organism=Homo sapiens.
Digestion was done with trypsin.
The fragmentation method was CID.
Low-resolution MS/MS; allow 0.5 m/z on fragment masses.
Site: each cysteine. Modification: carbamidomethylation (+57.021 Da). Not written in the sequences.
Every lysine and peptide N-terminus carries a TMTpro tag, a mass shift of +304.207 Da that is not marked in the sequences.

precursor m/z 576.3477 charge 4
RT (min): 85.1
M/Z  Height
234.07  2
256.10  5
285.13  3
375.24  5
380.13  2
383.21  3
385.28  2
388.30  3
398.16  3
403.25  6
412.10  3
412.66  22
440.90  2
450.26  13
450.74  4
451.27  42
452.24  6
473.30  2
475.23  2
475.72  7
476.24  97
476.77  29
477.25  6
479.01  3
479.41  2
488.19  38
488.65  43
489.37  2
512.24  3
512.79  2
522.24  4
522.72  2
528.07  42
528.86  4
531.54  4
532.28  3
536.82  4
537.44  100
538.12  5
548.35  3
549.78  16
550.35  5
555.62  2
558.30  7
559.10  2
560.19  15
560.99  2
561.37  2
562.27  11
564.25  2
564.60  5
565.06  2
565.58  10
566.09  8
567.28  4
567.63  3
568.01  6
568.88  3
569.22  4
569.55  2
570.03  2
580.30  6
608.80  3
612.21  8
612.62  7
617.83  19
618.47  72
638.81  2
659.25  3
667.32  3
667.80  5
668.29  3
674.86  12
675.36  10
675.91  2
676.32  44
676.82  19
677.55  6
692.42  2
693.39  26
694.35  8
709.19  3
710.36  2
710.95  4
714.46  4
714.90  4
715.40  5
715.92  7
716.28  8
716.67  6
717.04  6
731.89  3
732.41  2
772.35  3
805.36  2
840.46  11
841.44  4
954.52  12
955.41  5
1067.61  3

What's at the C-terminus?
K, that is, lysine.

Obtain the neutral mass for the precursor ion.
2301.362 Da = 4 × (m/z − 1.00728).

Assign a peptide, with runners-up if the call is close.
1) VKDFHINFLEK	confident

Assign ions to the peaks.
- 537.44: b8³⁺
- 476.24: b3²⁺
- 618.47: b5²⁺
- 676.32: y8²⁺
- 488.65: b7³⁺
- 451.27: y1
- 693.39: y3
- 412.66: b5³⁺
- 549.78: b4²⁺
- 450.26: b6³⁺
- 674.86: b6²⁺
- 954.52: y5
- 840.46: y4
- 562.27: y2-H2O
- 694.35: y3 M+1
- 452.24: y1 M+1
- 580.30: y2
- 955.41: y5 M+1
- 841.44: y4 M+1
- 1067.61: y6

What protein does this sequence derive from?
Alanine aminotransferase 2 (GPT2, Q8TD30), residues 511 to 521.